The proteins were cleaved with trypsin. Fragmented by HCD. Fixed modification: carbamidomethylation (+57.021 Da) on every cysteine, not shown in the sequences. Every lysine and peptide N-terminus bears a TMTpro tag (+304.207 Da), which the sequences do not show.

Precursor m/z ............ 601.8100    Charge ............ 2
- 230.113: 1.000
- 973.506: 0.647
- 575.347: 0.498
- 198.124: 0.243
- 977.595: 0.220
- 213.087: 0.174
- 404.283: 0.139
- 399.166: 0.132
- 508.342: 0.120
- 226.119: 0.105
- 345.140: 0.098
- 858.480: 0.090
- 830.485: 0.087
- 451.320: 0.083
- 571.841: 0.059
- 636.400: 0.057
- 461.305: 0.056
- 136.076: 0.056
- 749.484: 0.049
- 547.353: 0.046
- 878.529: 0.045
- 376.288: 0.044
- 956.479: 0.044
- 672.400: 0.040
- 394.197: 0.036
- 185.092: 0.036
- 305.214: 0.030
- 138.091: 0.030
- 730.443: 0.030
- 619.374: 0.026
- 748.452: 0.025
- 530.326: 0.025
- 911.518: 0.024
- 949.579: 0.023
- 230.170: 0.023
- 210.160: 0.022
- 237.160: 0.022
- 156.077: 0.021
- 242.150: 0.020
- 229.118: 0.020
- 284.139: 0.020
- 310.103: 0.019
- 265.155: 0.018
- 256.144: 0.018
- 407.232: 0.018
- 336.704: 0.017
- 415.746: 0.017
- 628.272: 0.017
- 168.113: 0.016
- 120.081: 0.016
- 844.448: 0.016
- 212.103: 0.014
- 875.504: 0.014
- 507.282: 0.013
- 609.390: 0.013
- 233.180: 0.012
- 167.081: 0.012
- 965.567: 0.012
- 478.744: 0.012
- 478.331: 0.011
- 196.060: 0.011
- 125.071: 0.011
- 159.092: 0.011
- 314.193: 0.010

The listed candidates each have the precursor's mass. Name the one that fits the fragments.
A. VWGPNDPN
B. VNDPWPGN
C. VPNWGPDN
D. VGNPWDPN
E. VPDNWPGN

D, peptide VGNPWDPN. Tally of matched b and y ions: 5 for A, 1 for B, 3 for C, 9 for D and 1 for E.

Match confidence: secure, 99%
Peak annotations:
y2 230.11
y3 345.14
y5 628.27
b1 404.28
b2 461.31
b3 575.35
b4 672.40
b5 858.48
b6 973.51
y2-H2O 212.10
y2-NH3 213.09
b6-NH3 956.48
a1 376.29
a3 547.35
a5 830.49
internal PW-CO 256.14
internal PW 284.14
internal PWD 399.17
W immonium 159.09
cleaved tag 305.21